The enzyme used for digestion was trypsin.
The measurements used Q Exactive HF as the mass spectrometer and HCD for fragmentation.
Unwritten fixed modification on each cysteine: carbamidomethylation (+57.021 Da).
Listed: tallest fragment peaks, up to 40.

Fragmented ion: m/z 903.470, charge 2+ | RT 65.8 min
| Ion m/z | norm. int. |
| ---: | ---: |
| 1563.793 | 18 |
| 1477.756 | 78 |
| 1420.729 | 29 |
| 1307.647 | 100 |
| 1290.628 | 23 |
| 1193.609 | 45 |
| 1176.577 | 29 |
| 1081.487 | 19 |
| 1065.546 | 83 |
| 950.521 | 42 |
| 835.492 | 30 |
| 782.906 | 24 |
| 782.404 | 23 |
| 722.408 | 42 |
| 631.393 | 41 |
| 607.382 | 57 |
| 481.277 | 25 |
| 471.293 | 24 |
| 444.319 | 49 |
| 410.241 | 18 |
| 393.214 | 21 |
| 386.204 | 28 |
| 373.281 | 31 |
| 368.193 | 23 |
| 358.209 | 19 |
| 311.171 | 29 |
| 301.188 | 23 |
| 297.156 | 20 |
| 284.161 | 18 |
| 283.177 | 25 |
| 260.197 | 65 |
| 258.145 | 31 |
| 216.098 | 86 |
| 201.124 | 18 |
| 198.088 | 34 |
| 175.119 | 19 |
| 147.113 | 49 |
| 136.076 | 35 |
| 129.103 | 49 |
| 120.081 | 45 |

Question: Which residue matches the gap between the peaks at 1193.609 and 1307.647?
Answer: The residue matching the gap of 114.038 is asparagine (N), residue mass 114.043.

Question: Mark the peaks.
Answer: 147.113 is y1 +K | 260.197 is y2 +L | 373.281 is y3 +I | 444.319 is y4 +A | 607.382 is y5 +Y | 722.408 is y6 +D | 835.492 is y7 +I | 950.521 is y8 +D | 1065.546 is y9 +D | 1193.609 is y10 +Q | 1307.647 is y11 +N | 1420.729 is y12 +L | 1477.756 is y13 +G | 216.098 is b3 +GAS | 386.204 is b5 +LG | 129.103 is y1-H2O | 1176.577 is y10-NH3 | 1290.628 is y11-NH3 | 198.088 is b3-H2O | 311.171 is b4-H2O | 368.193 is b5-H2O | 481.277 is b6-H2O | 358.209 is a5 | 201.124 is internal SL | 258.145 is internal SLG | 136.076 is imm(Y)

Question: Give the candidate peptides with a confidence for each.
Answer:
* GASLGLNQDDIDYAILK, probability 99%

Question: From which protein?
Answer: Uncharacterized protein LOC116306827 (LOC116306827, A0A6P8IZ73, Actinia tenebrosa), residues 16 to 32.

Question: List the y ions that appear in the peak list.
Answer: y1, y2, y3, y4, y5, y6, y7, y8, y9, y10, y11, y12 and y13.

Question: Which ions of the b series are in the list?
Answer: b3 and b5.

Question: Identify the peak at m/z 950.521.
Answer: That's y8 at m/z 950.521, in other words the last 8 residues (DIDYAILK), charge 1+.